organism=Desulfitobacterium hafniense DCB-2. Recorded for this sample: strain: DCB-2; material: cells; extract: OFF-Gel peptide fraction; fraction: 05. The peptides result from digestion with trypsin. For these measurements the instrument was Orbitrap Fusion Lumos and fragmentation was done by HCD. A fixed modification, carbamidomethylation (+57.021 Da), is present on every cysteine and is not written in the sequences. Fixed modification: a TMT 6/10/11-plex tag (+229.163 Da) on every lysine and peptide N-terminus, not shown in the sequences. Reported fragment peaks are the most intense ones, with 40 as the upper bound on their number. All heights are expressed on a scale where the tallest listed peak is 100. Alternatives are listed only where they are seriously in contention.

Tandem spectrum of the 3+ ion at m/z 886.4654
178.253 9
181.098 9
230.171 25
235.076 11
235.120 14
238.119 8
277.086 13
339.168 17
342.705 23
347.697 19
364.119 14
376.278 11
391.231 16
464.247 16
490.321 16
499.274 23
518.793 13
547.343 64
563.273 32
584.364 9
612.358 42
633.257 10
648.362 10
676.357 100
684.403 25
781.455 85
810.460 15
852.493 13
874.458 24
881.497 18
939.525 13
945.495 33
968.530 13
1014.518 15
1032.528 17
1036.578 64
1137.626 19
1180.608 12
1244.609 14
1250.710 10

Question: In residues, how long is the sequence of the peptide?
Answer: Peptide length = 21 residues.

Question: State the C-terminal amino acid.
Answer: Lysine, K.

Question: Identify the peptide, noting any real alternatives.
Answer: GM[+15.9949]ELPTASM[+15.9949]EVITPSAPHGNK
How sure: firm

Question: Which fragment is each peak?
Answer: 230.171 -> whole tag | 235.076 -> SM[+15.9949] internal | 235.120 -> PH internal | 277.086 -> M[+15.9949]E internal | 342.705 -> y4++ | 364.119 -> SM[+15.9949]E internal | 376.278 -> y1 | 391.231 -> y5++ | 490.321 -> y2 | 499.274 -> b3-CH4SO | 518.793 -> y8++ | 547.343 -> y3 | 563.273 -> b3 | 612.358 -> b4-CH4SO | 633.257 -> PTASM[+15.9949]E internal | 648.362 -> a4 | 676.357 -> b4 | 684.403 -> y4 | 781.455 -> y5 | 810.460 -> b6-CH4SO | 852.493 -> y6 | 874.458 -> b6 | 881.497 -> b7-CH4SO | 939.525 -> y7 | 945.495 -> b7 | 968.530 -> b8-CH4SO | 1014.518 -> b8-H2O | 1032.528 -> b8 | 1036.578 -> y8 | 1137.626 -> y9 | 1244.609 -> b10-CH4SO | 1250.710 -> y10